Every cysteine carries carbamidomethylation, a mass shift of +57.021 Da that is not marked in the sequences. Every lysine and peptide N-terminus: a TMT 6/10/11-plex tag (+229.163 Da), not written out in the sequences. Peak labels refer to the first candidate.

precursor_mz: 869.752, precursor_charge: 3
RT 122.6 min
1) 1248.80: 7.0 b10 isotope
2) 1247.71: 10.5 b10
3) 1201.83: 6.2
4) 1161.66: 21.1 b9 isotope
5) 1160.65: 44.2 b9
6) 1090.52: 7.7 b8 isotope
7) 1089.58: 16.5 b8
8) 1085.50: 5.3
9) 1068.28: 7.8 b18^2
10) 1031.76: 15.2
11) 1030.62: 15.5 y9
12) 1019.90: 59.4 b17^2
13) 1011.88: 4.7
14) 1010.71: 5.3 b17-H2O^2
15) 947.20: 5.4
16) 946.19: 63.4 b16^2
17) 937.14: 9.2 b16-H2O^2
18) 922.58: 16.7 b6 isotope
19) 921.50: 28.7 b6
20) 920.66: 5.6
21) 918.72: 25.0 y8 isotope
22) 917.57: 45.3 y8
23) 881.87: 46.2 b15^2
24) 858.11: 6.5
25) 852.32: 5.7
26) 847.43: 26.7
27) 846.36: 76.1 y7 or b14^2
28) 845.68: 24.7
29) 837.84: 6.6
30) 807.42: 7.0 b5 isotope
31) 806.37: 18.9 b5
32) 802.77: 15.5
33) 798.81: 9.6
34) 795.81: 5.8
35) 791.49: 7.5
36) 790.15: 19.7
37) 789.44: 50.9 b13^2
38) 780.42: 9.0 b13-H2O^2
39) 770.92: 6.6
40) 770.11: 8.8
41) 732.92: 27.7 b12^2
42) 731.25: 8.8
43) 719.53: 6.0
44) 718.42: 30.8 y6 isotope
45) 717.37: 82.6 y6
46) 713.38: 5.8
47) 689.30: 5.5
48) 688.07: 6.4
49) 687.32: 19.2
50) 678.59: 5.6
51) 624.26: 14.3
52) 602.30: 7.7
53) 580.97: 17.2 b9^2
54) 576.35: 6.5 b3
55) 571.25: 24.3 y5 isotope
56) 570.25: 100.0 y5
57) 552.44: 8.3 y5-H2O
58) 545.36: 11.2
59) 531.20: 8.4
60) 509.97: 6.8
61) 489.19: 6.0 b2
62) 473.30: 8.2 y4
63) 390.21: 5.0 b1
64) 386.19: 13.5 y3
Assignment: CVSTEDPAASCGLLAEFPSPNR
Confidence in the match: 0.99
Runners-up: none in contention
Elemental formula: C107[13C]4H176N29[15N]O38S2; Bond coverage: 16 of 21; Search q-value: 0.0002; Observed mass: 2606.234 Da; Residues the ladder does not order: T4-E5, P7-A8, C11-G12, P20-R22

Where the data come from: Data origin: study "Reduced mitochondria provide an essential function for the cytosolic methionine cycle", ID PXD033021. The analysed material came from Paratrimastix pyriformis. Sample conditions: material: cells; tmt channels: differential centrifugation subcellular fractions (LOPIT). Digestion enzyme: trypsin. Mass spectrometer Orbitrap Fusion, fragmentation CID. Expect fragment mass errors of up to 0.5 m/z.